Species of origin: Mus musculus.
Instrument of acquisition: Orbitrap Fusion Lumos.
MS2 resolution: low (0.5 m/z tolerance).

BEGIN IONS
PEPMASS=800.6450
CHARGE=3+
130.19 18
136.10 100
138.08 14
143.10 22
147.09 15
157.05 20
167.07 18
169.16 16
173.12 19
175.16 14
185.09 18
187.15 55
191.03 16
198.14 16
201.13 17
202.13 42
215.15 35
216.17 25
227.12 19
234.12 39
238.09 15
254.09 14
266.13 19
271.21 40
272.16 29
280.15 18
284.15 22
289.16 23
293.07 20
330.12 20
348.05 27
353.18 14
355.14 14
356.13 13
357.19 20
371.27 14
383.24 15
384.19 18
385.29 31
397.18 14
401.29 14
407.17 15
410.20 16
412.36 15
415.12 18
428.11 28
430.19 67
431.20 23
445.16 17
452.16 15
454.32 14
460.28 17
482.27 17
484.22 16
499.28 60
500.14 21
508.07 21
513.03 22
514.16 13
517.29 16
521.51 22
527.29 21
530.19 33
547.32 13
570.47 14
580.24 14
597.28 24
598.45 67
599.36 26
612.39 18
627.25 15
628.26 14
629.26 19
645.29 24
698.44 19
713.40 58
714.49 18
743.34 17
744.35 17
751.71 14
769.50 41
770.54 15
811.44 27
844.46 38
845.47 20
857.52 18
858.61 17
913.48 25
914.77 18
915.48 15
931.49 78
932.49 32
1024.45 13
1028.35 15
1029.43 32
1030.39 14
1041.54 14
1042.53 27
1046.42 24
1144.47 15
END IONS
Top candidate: SNSLDDS[+79.9663]TEDVQSMDVS[+79.9663]PVSK
Confidence: possible, 60%
Also possible: SNSLDDST[+79.9663]EDVQSMDVS[+79.9663]PVSK, unlikely, 35%
The site of the modification is ambiguous.
Source protein: MAP7 domain-containing protein 2 (Map7d2, A2AG50); Protein positions: 683-703; Measured neutral mass: 2398.913 Da
What each peak is under the best match: 147.09 [y1], 185.09 [b2-NH3], 202.13 [b2], 234.12 [y2], 271.21 [b3-H2O], 289.16 [b3], 384.19 [b4-H2O], 430.19 [y4], 431.20 [y4 M+1], 499.28 [y5-H3PO4 or b5-H2O], 517.29 [b5], 530.19 [y10-H3PO4++], 597.28 [y5], 598.45 [y6-H3PO4], 599.36 [y6-H3PO4 M+1], 713.40 [y7-H3PO4], 714.49 [y7-H3PO4 M+1], 811.44 [y7], 844.46 [y8-H3PO4], 845.47 [y8-H3PO4 M+1], 931.49 [y9-H3PO4 or b9-H3PO4], 1029.43 [y9 or b9], 1046.42 [b10-H3PO4], 1144.47 [b10]